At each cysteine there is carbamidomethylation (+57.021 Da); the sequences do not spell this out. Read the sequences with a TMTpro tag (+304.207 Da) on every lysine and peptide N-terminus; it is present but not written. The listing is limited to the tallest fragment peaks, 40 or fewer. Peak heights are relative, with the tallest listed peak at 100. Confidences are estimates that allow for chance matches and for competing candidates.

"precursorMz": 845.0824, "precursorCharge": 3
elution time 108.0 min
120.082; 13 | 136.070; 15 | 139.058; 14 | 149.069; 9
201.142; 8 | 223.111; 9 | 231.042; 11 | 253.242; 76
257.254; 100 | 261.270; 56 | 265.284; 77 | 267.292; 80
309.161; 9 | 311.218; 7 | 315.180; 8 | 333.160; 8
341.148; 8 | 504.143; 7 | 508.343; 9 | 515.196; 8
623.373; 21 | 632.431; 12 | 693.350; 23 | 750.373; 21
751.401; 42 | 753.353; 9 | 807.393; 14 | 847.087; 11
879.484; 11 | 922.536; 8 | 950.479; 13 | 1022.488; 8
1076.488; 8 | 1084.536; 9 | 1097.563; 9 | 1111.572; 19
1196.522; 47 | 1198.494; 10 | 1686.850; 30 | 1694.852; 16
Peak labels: 508.343 is y2 | 623.373 is y3 | 693.350 is b3 | 750.373 is b4 | 807.393 is b5 | 879.484 is y5 | 1111.572 is y7 | 1196.522 is b8
Best hit: DCIGGCNDLITMQQN(+0.98)GK
Match confidence: very high, 99%
Modifications: deamidation on N15; Chemical formula: C91[13C]14H175N25[15N]4O36S3; Calculated monoisotopic mass: 2532.2268 Da; Backbone bonds with an ion: 8 of 16; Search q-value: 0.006; From protein: Glutaredoxin-1 (Glrx, G3H756); Location: 78-94; Order not shown by the fragments: D1-I3, C6-D8, T11-M12, G16-K17

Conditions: The sample is from Cricetulus griseus. The sample: run type: fraction series; strain: CHO-K1 GS; material: cells; extract: tryptic peptides, high pH reversed-phase fraction; fraction: fraction 2. enzyme=trypsin. Note that the instrument was timsTOF Pro.